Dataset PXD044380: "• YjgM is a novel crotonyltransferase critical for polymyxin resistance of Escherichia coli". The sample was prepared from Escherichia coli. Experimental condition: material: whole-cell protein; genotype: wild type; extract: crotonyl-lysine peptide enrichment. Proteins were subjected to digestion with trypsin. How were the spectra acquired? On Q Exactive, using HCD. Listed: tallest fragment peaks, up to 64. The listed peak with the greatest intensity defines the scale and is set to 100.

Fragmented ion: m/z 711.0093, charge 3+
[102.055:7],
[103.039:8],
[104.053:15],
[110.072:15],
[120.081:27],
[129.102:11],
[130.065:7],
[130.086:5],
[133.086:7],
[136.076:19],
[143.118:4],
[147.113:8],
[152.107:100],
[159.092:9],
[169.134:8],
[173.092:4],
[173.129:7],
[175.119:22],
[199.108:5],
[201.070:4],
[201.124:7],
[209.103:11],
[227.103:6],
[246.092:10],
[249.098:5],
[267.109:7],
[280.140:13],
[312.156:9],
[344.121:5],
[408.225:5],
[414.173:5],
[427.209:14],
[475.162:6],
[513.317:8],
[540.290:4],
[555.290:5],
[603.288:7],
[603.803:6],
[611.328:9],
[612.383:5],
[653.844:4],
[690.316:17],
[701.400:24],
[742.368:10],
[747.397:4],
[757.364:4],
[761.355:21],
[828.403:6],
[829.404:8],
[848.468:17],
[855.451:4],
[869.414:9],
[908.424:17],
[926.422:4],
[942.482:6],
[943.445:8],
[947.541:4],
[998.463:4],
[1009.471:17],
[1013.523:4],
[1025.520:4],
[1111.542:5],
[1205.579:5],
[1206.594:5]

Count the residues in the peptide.
18 residues.

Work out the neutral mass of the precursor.
By the relation M = (m/z − 1.00728) × 3, M is 2130.006 Da.

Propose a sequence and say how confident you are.
AHAFPWSEK(+68.03)TFASNQGER
Confidence: 90%

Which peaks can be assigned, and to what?
120.081: imm F
175.119: y1
761.355: y7
1009.471: y9
908.424: y8
690.316: y6
110.072: imm H
427.209: b4
280.140: b3
209.103: b2
159.092: imm W
102.055: imm E
603.288: y5
926.422: b8

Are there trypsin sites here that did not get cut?
Zero missed sites.

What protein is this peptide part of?
[Ribosomal protein bS18]-alanine N-acetyltransferase (rimI, P0A946), residues 22 to 39.

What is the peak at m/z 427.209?
That peak, m/z 427.209, is b4: the first 4 residues (AHAF), charge 1+.